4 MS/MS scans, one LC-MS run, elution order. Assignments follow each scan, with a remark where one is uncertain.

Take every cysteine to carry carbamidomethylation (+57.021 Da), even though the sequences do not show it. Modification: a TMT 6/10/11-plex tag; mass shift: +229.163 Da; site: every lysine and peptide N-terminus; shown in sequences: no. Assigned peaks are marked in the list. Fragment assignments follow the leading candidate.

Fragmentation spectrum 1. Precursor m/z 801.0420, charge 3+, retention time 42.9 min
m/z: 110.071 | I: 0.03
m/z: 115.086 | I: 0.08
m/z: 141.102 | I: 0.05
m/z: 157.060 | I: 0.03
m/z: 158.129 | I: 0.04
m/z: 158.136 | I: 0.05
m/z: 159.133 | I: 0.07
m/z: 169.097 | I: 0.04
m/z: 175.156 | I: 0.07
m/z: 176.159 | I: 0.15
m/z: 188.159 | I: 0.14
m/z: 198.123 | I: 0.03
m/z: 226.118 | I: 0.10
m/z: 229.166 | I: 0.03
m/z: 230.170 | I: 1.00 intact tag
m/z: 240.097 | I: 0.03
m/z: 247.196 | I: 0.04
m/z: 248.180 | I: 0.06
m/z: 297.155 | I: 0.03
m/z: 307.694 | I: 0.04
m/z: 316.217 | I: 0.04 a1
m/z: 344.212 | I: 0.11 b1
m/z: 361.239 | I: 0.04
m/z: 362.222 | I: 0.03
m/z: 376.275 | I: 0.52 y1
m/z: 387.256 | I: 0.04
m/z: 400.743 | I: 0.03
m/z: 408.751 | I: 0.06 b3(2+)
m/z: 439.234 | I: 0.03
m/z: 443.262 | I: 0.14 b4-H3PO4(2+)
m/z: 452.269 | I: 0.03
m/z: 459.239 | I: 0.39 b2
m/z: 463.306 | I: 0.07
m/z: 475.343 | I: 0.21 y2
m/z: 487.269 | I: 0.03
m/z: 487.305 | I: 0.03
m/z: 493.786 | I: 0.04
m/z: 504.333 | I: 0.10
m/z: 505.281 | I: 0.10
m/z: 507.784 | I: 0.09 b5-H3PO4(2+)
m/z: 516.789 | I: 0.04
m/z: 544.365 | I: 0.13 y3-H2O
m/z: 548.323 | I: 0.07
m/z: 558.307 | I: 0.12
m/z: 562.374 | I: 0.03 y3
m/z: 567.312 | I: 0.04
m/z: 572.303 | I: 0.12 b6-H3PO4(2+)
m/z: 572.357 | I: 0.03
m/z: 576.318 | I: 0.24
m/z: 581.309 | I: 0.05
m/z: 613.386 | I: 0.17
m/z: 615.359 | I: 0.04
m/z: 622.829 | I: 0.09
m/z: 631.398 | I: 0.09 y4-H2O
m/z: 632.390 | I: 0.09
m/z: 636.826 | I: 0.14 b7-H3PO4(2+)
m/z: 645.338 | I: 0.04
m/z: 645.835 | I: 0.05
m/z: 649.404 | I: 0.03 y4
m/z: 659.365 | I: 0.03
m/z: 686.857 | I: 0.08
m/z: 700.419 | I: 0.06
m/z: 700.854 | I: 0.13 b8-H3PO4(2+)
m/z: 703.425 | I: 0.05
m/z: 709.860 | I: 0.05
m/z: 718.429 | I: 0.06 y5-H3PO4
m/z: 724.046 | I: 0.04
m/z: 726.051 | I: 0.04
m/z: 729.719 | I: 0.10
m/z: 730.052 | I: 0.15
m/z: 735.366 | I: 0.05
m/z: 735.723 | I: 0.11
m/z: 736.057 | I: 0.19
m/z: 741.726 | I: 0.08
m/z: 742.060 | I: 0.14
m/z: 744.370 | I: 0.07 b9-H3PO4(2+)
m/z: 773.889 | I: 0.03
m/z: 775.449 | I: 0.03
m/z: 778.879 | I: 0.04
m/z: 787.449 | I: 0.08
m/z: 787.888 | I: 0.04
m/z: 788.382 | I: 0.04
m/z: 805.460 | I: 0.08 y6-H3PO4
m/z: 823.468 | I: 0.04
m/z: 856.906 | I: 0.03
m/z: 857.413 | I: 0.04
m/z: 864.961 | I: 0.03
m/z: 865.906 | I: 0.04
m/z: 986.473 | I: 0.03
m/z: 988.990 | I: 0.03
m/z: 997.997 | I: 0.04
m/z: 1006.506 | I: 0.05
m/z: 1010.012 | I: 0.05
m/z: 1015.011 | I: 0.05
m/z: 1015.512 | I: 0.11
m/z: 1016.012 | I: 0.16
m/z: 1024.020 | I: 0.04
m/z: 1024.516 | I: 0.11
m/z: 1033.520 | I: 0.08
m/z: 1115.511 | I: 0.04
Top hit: NDKS[Phospho]EEEQSS[Phospho]SSVK
Probability correct: 40%
Alternatives: NDKS[Phospho]EEEQSSS[Phospho]SVK 30%; NDKS[Phospho]EEEQSSSS[Phospho]VK 25%
Localization is not certain.

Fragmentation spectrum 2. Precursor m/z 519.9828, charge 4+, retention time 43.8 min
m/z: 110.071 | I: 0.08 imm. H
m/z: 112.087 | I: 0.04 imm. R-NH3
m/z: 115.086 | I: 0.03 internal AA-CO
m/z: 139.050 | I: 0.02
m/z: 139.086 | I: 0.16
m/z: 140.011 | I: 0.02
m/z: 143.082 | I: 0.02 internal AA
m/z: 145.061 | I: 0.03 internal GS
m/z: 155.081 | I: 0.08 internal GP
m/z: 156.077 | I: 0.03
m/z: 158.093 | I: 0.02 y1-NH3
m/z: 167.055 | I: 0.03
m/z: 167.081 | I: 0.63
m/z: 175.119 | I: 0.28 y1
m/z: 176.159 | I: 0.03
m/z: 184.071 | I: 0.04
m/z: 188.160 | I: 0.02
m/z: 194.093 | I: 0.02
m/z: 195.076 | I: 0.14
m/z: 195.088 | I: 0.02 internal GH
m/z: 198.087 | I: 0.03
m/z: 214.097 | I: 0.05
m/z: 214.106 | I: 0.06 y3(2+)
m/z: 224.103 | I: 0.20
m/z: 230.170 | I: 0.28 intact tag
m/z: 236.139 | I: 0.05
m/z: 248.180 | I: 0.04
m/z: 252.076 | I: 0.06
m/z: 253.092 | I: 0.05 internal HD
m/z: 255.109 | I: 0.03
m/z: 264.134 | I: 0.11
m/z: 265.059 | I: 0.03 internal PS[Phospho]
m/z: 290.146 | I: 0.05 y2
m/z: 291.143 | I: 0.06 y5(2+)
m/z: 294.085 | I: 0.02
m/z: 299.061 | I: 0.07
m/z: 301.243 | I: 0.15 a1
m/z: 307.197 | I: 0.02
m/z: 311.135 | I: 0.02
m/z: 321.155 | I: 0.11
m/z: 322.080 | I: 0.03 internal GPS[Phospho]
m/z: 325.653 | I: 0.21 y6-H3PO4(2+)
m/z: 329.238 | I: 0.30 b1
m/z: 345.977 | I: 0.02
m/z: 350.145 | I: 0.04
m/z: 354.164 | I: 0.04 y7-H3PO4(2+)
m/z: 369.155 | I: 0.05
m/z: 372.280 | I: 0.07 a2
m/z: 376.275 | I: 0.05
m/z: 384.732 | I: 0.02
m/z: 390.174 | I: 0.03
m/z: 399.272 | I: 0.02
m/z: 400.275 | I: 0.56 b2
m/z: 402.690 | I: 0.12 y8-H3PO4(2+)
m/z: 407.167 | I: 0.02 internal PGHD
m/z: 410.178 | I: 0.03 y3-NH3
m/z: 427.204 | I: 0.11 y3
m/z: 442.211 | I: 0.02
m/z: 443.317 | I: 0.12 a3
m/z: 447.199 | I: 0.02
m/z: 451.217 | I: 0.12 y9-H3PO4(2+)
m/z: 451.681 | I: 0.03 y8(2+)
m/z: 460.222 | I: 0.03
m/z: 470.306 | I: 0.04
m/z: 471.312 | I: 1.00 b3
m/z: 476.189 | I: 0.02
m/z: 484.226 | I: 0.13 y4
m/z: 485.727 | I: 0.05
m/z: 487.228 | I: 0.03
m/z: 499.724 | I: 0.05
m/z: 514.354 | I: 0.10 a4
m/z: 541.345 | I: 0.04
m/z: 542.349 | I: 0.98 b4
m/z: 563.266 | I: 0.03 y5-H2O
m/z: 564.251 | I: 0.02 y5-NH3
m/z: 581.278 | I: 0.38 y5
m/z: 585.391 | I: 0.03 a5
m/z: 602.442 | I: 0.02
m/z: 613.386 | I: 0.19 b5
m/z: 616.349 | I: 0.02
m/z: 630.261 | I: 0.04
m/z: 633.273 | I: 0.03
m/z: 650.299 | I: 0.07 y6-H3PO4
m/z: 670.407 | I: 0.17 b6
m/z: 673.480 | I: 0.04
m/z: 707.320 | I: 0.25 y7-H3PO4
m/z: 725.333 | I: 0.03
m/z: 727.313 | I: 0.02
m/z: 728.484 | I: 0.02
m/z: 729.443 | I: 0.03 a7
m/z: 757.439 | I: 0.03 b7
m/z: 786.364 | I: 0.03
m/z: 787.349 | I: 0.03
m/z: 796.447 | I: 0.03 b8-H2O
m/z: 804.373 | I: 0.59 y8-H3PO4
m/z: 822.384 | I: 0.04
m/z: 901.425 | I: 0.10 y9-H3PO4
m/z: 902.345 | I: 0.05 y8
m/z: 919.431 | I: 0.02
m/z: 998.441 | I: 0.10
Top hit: VAAAAGSGPS[Phospho]PPGS[Phospho]PGHDR
Probability correct: 95%
Order taken from the database: G8-P11, P12-S14

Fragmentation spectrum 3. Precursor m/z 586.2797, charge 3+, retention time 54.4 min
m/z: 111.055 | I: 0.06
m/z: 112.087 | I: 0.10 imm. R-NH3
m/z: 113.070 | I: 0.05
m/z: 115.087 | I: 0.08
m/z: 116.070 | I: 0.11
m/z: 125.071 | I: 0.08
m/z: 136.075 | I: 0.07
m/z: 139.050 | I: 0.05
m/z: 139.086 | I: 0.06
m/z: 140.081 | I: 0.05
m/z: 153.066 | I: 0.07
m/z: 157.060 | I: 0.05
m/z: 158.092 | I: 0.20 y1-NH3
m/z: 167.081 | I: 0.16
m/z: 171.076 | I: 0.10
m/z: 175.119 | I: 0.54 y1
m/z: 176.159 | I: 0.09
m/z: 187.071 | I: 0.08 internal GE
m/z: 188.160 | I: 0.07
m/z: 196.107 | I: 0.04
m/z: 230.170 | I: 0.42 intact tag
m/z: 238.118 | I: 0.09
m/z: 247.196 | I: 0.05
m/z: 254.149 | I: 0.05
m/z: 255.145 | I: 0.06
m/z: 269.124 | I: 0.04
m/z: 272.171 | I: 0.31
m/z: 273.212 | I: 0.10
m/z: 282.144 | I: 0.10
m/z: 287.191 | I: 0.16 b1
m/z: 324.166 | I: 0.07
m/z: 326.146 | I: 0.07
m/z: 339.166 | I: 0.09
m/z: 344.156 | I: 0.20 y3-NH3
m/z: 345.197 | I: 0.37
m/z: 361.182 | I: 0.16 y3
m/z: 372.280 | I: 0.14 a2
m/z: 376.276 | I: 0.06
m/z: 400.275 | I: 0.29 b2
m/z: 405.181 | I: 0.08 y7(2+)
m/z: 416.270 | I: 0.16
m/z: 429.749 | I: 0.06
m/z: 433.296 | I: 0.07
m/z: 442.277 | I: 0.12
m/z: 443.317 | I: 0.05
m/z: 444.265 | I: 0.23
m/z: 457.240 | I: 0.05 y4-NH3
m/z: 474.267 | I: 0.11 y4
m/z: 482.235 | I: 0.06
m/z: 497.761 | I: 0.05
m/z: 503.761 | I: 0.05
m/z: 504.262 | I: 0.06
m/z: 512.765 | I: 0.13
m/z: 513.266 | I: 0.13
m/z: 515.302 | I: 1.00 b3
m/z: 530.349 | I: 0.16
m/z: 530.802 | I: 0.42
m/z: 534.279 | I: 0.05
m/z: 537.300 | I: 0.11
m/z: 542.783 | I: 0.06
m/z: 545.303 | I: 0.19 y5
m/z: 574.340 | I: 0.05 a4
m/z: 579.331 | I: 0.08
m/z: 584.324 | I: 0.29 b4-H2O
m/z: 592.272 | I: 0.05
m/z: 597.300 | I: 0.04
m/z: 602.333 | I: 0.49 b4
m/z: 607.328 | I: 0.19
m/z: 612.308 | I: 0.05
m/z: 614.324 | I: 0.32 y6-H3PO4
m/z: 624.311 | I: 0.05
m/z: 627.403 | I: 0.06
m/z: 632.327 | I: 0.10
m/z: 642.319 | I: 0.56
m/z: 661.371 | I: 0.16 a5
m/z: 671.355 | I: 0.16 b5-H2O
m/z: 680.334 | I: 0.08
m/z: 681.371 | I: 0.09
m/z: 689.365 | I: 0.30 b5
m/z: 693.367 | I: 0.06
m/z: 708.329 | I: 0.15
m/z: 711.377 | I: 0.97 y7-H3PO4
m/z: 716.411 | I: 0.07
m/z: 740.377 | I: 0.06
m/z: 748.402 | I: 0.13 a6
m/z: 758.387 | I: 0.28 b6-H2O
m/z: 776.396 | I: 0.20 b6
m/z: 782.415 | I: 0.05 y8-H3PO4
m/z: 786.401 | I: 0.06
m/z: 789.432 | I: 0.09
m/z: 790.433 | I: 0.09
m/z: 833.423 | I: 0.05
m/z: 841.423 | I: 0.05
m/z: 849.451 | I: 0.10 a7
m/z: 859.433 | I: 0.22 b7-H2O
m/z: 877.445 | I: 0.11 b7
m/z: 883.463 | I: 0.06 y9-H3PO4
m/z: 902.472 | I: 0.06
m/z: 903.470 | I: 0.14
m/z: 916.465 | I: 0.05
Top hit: GLDSSSTAPS[Phospho]ALGER
Probability correct: 99%
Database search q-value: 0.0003; Order taken from the database: P9-S10, G13-E14

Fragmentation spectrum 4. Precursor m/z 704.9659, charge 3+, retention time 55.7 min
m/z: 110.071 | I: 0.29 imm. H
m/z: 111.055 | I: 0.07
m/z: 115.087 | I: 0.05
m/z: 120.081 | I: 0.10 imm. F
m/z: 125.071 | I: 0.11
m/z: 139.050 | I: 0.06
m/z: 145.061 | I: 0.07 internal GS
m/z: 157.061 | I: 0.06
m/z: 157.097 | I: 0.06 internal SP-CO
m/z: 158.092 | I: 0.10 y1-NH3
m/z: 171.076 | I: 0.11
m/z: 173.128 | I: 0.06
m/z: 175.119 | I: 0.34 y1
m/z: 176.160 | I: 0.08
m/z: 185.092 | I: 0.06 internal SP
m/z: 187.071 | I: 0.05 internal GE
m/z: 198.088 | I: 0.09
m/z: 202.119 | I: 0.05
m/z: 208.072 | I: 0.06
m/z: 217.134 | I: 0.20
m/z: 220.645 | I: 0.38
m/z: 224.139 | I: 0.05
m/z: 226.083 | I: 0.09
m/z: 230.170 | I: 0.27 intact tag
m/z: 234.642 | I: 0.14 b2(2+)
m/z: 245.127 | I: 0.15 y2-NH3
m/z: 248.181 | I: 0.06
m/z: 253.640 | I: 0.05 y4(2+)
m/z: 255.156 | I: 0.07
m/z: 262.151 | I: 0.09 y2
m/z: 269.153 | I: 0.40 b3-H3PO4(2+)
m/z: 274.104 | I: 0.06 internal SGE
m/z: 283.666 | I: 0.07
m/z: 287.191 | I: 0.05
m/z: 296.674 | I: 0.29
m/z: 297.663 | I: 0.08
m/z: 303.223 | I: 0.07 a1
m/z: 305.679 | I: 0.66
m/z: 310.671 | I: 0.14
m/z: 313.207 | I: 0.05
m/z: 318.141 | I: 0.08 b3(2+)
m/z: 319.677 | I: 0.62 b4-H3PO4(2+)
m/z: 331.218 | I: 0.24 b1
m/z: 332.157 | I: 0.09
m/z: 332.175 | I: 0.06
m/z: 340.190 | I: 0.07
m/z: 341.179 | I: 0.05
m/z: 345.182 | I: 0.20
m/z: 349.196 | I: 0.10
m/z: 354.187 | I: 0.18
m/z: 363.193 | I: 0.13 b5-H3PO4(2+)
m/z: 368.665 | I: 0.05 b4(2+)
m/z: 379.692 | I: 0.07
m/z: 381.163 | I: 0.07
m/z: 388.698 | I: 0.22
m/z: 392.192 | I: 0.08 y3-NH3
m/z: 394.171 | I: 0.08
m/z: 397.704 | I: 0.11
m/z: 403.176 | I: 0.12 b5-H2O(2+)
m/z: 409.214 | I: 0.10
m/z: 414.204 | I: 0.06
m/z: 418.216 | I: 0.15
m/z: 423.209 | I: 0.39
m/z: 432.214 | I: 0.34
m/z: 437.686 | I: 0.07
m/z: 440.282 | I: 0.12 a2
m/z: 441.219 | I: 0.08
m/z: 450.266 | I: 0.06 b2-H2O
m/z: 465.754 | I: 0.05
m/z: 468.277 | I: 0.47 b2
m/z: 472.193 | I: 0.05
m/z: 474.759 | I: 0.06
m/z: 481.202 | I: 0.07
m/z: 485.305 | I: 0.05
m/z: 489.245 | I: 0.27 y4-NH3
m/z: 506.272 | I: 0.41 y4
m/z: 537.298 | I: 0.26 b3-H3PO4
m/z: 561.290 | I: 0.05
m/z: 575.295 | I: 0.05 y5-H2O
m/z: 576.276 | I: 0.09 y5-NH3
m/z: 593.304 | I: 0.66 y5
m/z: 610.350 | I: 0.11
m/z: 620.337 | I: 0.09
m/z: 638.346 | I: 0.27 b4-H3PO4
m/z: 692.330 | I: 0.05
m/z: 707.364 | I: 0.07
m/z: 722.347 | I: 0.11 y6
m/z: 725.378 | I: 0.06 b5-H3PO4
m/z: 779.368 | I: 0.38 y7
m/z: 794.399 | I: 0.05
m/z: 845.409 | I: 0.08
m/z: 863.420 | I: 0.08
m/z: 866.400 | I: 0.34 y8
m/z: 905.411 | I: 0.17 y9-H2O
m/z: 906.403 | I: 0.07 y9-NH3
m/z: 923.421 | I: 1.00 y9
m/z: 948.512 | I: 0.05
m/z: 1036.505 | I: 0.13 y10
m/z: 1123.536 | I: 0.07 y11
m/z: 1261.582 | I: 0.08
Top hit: THS[Phospho]TSS[Phospho]SLGSGESPFSR
Probability correct: 80%
Alternatives: THS[Phospho]TSSS[Phospho]LGSGESPFSR 15%
Localization is not certain.

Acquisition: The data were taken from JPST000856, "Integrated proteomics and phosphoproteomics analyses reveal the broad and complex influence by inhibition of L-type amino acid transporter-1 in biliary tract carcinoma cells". Sampled organism(s): Homo sapiens. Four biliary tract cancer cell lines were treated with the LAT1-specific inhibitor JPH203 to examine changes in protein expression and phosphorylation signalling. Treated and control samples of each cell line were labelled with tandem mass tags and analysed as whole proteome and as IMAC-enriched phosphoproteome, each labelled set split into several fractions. The peptides result from digestion with trypsin. The data come from Q Exactive.